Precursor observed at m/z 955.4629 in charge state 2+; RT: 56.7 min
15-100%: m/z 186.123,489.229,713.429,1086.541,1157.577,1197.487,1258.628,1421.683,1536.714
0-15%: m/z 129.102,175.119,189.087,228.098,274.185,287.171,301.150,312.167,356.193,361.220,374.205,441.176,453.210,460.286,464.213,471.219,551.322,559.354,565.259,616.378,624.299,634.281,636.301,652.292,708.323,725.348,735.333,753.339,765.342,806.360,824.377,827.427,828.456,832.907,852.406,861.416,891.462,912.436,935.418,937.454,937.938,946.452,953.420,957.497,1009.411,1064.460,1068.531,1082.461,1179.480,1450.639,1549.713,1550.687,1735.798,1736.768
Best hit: STGKDYTAEEDPGVVSVR (almost certain)
Elemental formula: C80H128N22O32 | Calculated monoisotopic mass: 1908.9065 Da | Matched intensity: 91% | Cleavages seen: 16 of 17
Fragment assignments: y1 (175.119), int GK (186.123), b2 (189.087), b3-H2O (228.098), y2 (274.185), int TGK (287.171), int GKD (301.150), b4-H2O (356.193), y3 (361.220), b4 (374.205), y4 (460.286), int GKDY (464.213), b5-H2O (471.219), b5 (489.229), y5 (559.354), y6 (616.378), a6 (624.299), b6-H2O (634.281), b6 (652.292), y7 (713.429), a7 (725.348), b7-H2O (735.333), b7 (753.339), b8-H2O (806.360), b8 (824.377), y8 (828.456), y15^2+ (832.907), y16-H2O^2+ (852.406), y16^2+ (861.416), precursor-H2O^2+ (946.452), b9 (953.420), y9 (957.497), b10-H2O (1064.460), y10-H2O (1068.531), b10 (1082.461), y10 (1086.541), y11 (1157.577), b11-H2O (1179.480), b11 (1197.487), y12 (1258.628), y13 (1421.683), b14 (1450.639), y14 (1536.714), b17 (1735.798)

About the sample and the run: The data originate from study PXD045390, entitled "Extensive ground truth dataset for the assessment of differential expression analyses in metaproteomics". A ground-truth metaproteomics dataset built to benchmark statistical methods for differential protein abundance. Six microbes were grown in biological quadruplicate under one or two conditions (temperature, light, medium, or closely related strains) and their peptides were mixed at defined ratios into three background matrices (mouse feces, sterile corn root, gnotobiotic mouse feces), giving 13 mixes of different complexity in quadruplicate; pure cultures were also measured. The enzyme used for digestion was trypsin. Fragmentation: HCD; instrument: Orbitrap Exploris 480.